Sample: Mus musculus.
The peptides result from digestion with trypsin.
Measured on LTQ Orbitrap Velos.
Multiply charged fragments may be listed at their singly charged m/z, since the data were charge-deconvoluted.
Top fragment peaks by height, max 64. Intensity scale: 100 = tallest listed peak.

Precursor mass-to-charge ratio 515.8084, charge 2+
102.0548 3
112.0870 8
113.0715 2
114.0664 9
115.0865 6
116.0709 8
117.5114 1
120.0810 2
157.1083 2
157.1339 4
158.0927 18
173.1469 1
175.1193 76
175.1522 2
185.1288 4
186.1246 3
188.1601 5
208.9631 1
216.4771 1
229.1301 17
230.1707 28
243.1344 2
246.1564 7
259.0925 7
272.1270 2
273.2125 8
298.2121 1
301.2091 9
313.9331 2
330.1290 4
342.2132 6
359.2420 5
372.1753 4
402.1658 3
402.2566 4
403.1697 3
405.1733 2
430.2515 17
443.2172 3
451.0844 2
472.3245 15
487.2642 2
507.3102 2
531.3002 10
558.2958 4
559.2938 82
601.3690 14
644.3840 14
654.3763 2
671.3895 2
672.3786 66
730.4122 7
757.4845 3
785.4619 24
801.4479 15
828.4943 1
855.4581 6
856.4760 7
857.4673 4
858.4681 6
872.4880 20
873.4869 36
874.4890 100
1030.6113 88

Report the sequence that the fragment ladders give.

Given a precursor m/z of 515.8084 and a charge of 2+, the neutral mass equals 1029.602 Da.

From a start of water plus a proton (19.018), the y ions read from the C-terminal end:
y1 175.1193: +156.1015 = R
y2 246.1564: +71.0371 = A
y3 359.2420: +113.0856 = L/I
y4 472.3245: +113.0825 = L/I
y5 601.3690: +129.0445 = E
y6 730.4122: +129.0432 = tentatively E
From the final y ion to the whole peptide (MH+): 300.20 = A with the terminal +229.16

b series, N-terminal end first, starting from the mass of a proton (1.007):
b1 301.2091: +300.2018 = A with the terminal +229.16
b2 430.2515: +129.0424 = tentatively E
b3 559.2938: +129.0423 = E
b4 672.3786: +113.0848 = L/I
b5 785.4619: +113.0833 = L/I
MH+ - H2O - last b ion: 227.14 = a gap (could be A + R, or L/I + N, or Q + V, in either order)

Partial sequence: (+229.16)-A(129.0424 Da)ELLAR. I and L are not distinguished.

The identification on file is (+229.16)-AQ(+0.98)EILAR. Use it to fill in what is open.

129.0424 Da is Q(+0.98), whose residues add up to 129.043.
Calculated mass 1029.602 Da; observed 1029.602 Da.

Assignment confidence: 0.99
Fragment matches: imm. E = 102.0548; imm. R-NH3 = 112.0870; y1-H2O = 157.1083; LA-CO internal = 157.1339; y1-NH3 = 158.0927; y1 = 175.1193; LA internal = 185.1288; y2-NH3 = 229.1301; tag ion = 230.1707; EI internal = 243.1344; y2 = 246.1564; Q(+0.98)E internal = 259.0925; a1 = 273.2125; ILA internal = 298.2121; b1 = 301.2091; y3-NH3 = 342.2132; y3 = 359.2420; Q(+0.98)EI internal = 372.1753; a2 = 402.2566; b2 = 430.2515; y4 = 472.3245; a3 = 531.3002; b3 = 559.2938; y5 = 601.3690; a4 = 644.3840; b4 = 672.3786; y6 = 730.4122; b5 = 785.4619; p = 1030.6113